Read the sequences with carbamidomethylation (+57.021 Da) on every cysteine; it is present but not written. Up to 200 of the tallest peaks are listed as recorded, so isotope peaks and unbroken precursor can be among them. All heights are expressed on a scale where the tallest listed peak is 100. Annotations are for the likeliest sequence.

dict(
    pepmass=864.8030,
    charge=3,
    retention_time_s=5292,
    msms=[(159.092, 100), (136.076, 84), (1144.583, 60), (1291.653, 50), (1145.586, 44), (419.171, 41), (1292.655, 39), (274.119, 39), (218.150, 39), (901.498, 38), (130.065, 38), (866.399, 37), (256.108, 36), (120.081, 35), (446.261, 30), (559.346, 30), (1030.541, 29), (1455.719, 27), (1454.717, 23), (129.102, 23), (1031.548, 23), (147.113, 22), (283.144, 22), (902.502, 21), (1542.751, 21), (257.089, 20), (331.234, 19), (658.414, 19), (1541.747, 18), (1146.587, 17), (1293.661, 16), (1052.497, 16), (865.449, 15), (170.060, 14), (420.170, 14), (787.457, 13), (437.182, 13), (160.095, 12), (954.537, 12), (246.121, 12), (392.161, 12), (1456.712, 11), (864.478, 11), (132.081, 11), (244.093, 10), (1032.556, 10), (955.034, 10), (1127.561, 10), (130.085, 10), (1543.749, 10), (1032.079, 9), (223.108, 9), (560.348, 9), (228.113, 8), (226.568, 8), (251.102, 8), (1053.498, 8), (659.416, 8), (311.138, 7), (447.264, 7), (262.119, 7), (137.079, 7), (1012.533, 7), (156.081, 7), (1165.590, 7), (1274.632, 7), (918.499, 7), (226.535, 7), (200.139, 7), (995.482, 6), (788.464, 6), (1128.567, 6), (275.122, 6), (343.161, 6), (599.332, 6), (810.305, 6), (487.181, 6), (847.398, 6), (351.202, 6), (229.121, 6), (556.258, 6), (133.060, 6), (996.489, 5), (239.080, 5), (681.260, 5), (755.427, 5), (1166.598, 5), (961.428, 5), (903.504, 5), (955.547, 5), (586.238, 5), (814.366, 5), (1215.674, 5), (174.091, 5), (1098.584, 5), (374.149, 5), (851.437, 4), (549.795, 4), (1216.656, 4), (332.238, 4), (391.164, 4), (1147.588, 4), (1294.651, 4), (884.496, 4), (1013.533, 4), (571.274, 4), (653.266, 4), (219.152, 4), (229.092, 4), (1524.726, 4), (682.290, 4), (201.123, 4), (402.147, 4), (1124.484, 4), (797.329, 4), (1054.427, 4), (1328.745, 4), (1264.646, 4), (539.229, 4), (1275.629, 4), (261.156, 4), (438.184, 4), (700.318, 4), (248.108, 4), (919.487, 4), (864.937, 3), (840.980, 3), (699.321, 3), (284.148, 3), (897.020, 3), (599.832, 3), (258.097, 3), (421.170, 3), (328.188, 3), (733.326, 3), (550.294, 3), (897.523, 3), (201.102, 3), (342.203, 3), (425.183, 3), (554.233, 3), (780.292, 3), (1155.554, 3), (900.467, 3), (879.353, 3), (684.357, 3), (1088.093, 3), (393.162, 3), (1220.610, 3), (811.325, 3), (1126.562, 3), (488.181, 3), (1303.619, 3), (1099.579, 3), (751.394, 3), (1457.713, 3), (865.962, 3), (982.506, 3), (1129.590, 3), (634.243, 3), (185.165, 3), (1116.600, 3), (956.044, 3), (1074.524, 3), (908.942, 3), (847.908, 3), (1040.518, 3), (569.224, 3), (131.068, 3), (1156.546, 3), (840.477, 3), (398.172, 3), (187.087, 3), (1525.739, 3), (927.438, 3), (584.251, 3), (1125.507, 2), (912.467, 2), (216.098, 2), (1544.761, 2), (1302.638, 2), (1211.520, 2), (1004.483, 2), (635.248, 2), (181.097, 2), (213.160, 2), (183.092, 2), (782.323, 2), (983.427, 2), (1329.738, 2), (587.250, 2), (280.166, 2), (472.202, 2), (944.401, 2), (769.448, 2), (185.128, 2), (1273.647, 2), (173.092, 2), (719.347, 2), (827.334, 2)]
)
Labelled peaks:
m/z 147.113: y1
m/z 261.156: y2
m/z 851.437: y8
m/z 995.482: y10
m/z 1052.497: y11
m/z 1165.590: y12
m/z 1264.646: y13
m/z 919.487: y18^2+
m/z 755.427: b7
m/z 918.499: b8
m/z 1116.600: b10
m/z 1215.674: b11
m/z 1328.745: b12
m/z 129.102: y1-H2O
m/z 130.085: y1-NH3
m/z 900.467: b8-H2O
m/z 1098.584: b10-H2O
m/z 549.795: b10-H2O^2+
m/z 599.332: b11-H2O^2+
m/z 120.081: Imm-F
m/z 136.076: Imm-Y
m/z 137.079: Imm-Y isotope
m/z 550.294: b10-H2O^2+ isotope
m/z 599.832: b11-H2O^2+ isotope
m/z 996.489: y10 isotope
m/z 1053.498: y11 isotope
m/z 1099.579: b10-H2O isotope
m/z 1166.598: y12 isotope
m/z 1329.738: b12 isotope
Peptide call: EGKVELVYPTVIVIGGSGGSEFLNK
Probability correct: 90%
Formula: C118H190N28O37
Backbone bonds with an ion: 11 of 24
Organism: Fervidobacterium pennivorans
Precursor neutral mass: 2591.387 Da
Apparently also in the isolation window: WSYFNENEVLDIAK, charge 2, m/z 864.42; its peaks: y2 218.150, b2 274.119, y3 331.234, b3 437.182, y4 446.261, y5 559.346, b4 584.251, y6 658.414, y7 787.457, b6 827.334, y8 901.498, y9 1030.541, y10 1144.583, y11 1291.653, y12 1454.717, y13 1541.747

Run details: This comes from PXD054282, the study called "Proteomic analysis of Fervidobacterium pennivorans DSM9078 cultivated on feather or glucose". Organism of origin: Fervidobacterium pennivorans DSM 9078. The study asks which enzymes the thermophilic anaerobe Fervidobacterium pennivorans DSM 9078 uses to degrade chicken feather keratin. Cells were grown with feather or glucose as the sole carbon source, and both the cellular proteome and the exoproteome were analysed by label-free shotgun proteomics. Sample details: strain: DSM 9078; genome: CP003260. Enzyme: trypsin. Recorded on Orbitrap Exploris 480.